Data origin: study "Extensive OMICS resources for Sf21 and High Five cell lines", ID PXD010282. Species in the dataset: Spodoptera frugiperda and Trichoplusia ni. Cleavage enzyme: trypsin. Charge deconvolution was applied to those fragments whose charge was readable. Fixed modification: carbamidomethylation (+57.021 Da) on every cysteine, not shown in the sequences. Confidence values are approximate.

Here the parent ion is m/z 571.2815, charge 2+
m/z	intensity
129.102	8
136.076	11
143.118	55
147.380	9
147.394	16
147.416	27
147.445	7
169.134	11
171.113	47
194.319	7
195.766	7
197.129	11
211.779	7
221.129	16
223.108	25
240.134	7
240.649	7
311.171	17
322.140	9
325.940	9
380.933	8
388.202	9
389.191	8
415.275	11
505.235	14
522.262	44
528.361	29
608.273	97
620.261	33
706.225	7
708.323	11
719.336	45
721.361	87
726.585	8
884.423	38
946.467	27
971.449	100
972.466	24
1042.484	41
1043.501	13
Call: VASYISDQMK, very high
Modifications: none | Monoisotopic mass: 1140.5485 Da | Matched intensity: 54% | Cleavages seen: 5 of 9 | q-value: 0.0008 | Species: Trichoplusia ni | Measured neutral mass: 1140.548 Da
Peak assignments: y1-H2O 129.102; Imm-Y 136.076; a2 143.118; b2 171.113; b3-H2O 240.134; int ASY 322.140; y3-H2O 388.202; y3-NH3 389.191; y5 608.273; y6 721.361; y7 884.423; y8 971.449; y9 1042.484